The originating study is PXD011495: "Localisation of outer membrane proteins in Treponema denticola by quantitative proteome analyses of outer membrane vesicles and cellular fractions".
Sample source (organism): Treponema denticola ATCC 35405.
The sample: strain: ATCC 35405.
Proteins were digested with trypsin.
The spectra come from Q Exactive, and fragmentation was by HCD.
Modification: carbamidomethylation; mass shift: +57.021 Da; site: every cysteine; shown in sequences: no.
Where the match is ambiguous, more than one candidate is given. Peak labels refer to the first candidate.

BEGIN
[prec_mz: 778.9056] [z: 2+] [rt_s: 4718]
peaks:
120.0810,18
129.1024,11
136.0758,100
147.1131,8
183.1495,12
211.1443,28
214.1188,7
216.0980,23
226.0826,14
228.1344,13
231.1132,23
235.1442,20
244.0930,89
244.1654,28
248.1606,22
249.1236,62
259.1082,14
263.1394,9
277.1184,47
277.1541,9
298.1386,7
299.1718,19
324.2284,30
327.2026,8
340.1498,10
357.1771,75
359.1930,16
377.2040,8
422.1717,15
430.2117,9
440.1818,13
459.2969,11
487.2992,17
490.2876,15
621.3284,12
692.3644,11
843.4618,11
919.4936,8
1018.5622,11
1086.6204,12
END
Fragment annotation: immonium Y = 136.0758, a2+ = 249.1236, b2+ = 277.1184, y2+ = 248.1606, int YV-CO = 235.1442, int NLA = 299.1718, immonium F = 120.0810, y3-H2O+ = 359.1930, b3-H2O+ = 422.1717, y4+ = 490.2876, b2-H2O+ = 259.1082, b3+ = 440.1818, int NL = 228.1344, y5+ = 621.3284, y9+ = 1018.5622, y1-H2O+ = 129.1024, y6+ = 692.3644, int YV = 263.1394, int NLAM = 430.2117, y8+ = 919.4936, y1+ = 147.1131, int VNL = 327.2026, y3+ = 377.2040, int VN = 214.1188
Sequence: EFYVVNLAMLETK
Est. probability: 99%
Modifications: none
Calculated mass: 1555.7956 Da
Intensity explained: 54%
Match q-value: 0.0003
Protein match: Large ribosomal subunit protein uL15 (rplO, Q73PL3)
Location: 74-86
Protein's organism: Treponema denticola
Precursor neutral mass: 1555.797 Da